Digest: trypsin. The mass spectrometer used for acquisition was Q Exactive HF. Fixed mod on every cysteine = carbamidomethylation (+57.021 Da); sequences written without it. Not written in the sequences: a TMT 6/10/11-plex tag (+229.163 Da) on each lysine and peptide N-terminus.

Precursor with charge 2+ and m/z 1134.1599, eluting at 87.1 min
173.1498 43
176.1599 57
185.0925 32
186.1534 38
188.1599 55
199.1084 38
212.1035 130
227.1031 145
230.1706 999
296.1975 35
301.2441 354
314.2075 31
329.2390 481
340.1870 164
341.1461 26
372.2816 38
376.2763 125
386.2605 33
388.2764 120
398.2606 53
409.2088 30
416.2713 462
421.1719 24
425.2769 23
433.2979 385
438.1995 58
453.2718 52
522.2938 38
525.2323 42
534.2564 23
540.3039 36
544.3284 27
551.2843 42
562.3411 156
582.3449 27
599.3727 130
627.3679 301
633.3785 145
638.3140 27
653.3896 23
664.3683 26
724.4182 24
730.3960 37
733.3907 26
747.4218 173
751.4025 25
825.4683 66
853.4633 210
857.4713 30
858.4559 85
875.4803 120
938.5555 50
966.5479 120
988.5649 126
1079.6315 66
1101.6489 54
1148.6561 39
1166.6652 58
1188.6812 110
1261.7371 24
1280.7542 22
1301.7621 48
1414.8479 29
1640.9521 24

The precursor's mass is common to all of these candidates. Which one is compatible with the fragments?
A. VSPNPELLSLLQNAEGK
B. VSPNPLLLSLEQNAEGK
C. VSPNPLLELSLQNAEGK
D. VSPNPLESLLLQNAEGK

Which one? A, VSPNPELLSLLQNAEGK. Ion types: b and y; matched: 20 for A, 11 for B, 14 for C and 16 for D.

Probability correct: 0.99
Interpreted peaks: {"int. SP": 185.09, "int. PE-CO": 199.11, "int. PN": 212.10, "int. PE": 227.10, "cleaved tag": 230.17, "int. LLS-H2O": 296.20, "a(1)+": 301.24, "int. LLS": 314.21, "b(1)+": 329.24, "int. PEL": 340.19, "int. NPE": 341.15, "y(1)+": 376.28, "a(2)+": 388.28, "b(2)-H2O+": 398.26, "b(2)+": 416.27, "y(2)+": 433.30, "int. PNPE": 438.20, "int. PELL": 453.27, "int. PELLS": 540.30, "y(3)-H2O+": 544.33, "int. PNPEL": 551.28, "y(3)+": 562.34, "a(4)+": 599.37, "b(4)+": 627.37, "y(4)+": 633.38, "int. PELLSL": 653.39, "int. PNPELL": 664.37, "b(5)+": 724.42, "y(5)-NH3+": 730.40, "y(5)+": 747.42, "a(6)+": 825.47, "b(6)+": 853.46, "y(6)-H2O+": 857.47, "y(6)-NH3+": 858.46, "y(6)+": 875.48, "a(7)+": 938.56, "b(7)+": 966.55, "y(7)+": 988.56, "b(8)+": 1079.63, "y(8)+": 1101.65, "b(9)-H2O+": 1148.66, "b(9)+": 1166.67, "y(9)+": 1188.68, "b(10)-H2O+": 1261.74, "y(10)+": 1301.76, "y(11)+": 1414.85, "y(13)+": 1640.95}